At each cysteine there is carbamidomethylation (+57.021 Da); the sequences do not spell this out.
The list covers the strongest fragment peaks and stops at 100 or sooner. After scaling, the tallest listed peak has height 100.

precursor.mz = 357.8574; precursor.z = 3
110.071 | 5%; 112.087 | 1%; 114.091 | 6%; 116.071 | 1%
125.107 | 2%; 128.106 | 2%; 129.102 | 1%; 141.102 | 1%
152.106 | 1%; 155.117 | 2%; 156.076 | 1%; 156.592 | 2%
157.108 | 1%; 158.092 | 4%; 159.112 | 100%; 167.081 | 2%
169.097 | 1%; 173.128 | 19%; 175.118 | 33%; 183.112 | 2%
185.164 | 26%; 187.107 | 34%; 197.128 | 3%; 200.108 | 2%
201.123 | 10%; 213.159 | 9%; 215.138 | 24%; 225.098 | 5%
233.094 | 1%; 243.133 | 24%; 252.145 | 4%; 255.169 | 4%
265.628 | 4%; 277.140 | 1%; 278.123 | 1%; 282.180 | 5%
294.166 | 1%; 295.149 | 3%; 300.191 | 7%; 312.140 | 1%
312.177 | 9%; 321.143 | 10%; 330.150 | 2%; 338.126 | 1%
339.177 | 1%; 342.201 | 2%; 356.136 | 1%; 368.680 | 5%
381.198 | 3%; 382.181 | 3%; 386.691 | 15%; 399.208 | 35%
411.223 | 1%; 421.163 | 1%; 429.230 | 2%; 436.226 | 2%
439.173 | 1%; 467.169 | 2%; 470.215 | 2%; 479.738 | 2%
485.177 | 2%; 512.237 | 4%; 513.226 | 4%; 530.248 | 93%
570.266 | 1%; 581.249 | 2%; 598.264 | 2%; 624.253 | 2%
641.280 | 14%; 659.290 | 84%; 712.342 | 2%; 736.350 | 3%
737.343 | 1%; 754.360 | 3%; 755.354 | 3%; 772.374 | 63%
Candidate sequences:
- ISVLEMSHR 99%
Formula: C45H78N14O14S
Monoisotopic mass: 1070.5543 Da
Intensity explained: 92%
Bonds covered: 8 of 8
From protein: Phosphoserine aminotransferase (PSAT1, Q9Y617)
Taxon: Homo sapiens
Fragment ions: 159.11 int(SV-CO), 530.25 y4, 659.29 y5, 772.37 y6, 399.21 y3, 187.11 int(SV), 175.12 y1, 185.16 int(VL-CO), 215.14 int(LE-CO), 243.13 int(LE), 173.13 a2, 386.69 y6^2, 641.28 y5-H2O, 321.14 y5-H2O^2, 201.12 b2, 213.16 int(VL), 312.18 y2, 300.19 b3, 282.18 b3-H2O, 110.07 imm. H, 225.10 int(SH), 512.24 y4-H2O, 513.23 y4-NH3, 265.63 y4^2, 158.09 y1-NH3, 754.36 y6-H2O, 755.35 y6-NH3, 295.15 y2-NH3, 382.18 y3-NH3, 381.20 y3-H2O, 330.15 y5^2, 429.23 int(SVLE), 436.23 y7^2, 479.74 y8^2, 342.20 int(VLE), 485.18 int(EMSH), 156.59 y2^2, 200.11 y3^2, 183.11 b2-H2O, 157.11 y1-H2O, 356.14 int(MSH), 294.17 y2-H2O, 112.09 imm. R-NH3, 169.10 int(SV-H2O), 338.13 int(MSH-H2O)

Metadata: The sample was obtained from Homo sapiens. Ion dissociation was performed by HCD.